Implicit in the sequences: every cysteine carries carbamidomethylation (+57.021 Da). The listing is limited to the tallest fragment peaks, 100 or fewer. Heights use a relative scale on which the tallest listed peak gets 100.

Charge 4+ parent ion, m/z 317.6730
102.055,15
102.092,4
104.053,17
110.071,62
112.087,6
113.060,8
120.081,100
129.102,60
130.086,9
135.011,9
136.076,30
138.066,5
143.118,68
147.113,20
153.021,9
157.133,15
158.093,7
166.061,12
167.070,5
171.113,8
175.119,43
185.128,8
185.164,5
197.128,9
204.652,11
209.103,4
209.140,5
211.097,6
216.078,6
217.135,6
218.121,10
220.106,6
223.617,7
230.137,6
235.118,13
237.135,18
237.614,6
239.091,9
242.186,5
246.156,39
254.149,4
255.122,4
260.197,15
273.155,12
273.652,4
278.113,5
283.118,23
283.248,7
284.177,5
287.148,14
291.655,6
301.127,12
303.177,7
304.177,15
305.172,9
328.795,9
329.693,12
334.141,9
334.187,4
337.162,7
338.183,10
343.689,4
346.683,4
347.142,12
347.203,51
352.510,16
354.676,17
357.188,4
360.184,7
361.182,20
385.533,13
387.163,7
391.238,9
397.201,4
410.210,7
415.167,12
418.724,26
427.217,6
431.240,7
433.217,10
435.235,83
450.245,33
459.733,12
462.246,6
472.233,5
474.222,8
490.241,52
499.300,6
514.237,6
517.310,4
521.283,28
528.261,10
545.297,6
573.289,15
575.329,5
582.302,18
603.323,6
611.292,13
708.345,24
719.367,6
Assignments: [(175.119, "y1 +R"), (338.183, "y2 +Y"), (435.235, "y3 +P"), (218.121, "y3^2"), (582.302, "y4 +F"), (291.655, "y4^2"), (719.367, "y5 +H"), (360.184, "y5^2"), (459.733, "y7^2 +AQ"), (528.261, "y8^2 +H"), (352.510, "y8^3"), (385.533, "y9^3 +V"), (343.689, "b6^2"), (158.093, "y1-NH3"), (185.164, "a2"), (337.162, "internal HAQ"), (474.222, "internal HAQH"), (110.071, "imm H"), (112.087, "imm R-NH3"), (120.081, "imm F"), (136.076, "imm Y")]
Possible identities: {"LVHAQHFPYR": "99%"}
Modifications: none; Precursor error: +0.6 ppm; Explained intensity: 31%; Bonds covered: 8 of 9; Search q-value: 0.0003; Protein: Zinc finger protein 574 (ZNF574, Q6ZN55); Position in protein: 571-580; Neutral mass: 1266.663 Da; Stretches of unproven order: A4-Q5

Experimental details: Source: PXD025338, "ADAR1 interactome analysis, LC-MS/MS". The material is from Homo sapiens. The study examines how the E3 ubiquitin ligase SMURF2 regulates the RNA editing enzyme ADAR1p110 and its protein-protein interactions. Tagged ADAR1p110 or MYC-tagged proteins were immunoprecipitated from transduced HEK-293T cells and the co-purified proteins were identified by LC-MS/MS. The digestion used trypsin. Recorded with HCD fragmentation (instrument: Q Exactive).